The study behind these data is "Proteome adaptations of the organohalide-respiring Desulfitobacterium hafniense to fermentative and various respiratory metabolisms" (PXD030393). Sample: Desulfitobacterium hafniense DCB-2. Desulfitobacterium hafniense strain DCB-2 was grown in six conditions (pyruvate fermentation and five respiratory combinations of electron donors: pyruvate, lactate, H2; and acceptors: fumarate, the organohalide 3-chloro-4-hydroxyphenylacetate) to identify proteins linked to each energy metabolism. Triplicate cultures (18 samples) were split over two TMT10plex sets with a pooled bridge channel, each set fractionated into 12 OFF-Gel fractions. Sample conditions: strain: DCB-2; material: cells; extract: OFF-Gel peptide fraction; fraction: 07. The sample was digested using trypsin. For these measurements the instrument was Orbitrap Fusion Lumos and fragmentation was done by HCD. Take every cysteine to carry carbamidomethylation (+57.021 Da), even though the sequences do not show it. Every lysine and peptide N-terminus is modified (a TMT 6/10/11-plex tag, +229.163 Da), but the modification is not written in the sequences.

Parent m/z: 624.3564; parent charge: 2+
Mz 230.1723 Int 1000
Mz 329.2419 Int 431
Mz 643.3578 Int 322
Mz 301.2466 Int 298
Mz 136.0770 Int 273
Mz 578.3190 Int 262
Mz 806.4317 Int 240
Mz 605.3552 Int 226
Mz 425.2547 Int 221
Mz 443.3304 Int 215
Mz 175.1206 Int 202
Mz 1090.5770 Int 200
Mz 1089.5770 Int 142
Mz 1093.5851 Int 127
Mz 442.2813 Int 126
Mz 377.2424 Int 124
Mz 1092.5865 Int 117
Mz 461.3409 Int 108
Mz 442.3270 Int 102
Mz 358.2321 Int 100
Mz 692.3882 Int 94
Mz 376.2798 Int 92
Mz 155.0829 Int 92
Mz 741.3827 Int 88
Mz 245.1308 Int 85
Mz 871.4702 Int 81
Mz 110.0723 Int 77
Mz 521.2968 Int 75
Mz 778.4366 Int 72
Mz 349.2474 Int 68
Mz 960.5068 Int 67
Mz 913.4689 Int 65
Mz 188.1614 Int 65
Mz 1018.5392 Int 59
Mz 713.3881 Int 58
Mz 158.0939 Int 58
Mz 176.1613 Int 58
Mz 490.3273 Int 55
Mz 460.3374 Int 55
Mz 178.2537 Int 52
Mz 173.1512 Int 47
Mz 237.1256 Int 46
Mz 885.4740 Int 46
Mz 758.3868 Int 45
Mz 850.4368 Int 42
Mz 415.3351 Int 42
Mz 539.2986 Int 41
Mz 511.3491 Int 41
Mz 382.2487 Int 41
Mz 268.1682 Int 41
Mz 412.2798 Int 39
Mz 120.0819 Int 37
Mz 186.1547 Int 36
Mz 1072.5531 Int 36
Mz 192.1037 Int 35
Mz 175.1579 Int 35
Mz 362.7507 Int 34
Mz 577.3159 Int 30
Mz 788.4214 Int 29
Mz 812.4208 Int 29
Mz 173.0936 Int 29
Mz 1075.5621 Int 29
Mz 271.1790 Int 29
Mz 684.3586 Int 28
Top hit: FLDSNPGLR (99%)
Modifications: only the fixed ones; Molecular formula: C53[13C]4H91N14[15N]O16; Calculated mass: 1246.6873 Da; Mass error: +8.8 ppm; Explained intensity: 45%; Cleavages seen: 7 of 8; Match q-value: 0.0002; Protein's organism: Desulfitobacterium hafniense; Precursor neutral mass: 1246.698 Da
What each peak is: 120.0819 is immonium F, 158.0939 is y1-NH3, 175.1206 is y1, 230.1723 is whole tag, 268.1682 is internal PGL, 271.1790 is y2-NH3, 349.2474 is a1, 377.2424 is b1, 425.2547 is y4-NH3, 442.2813 is y4, 490.3273 is b2, 539.2986 is y5-NH3, 605.3552 is b3, 643.3578 is y6, 692.3882 is b4, 758.3868 is y7, 778.4366 is a5, 788.4214 is b5-H2O, 806.4317 is b5, 871.4702 is y8, 885.4740 is b6-H2O, 960.5068 is b7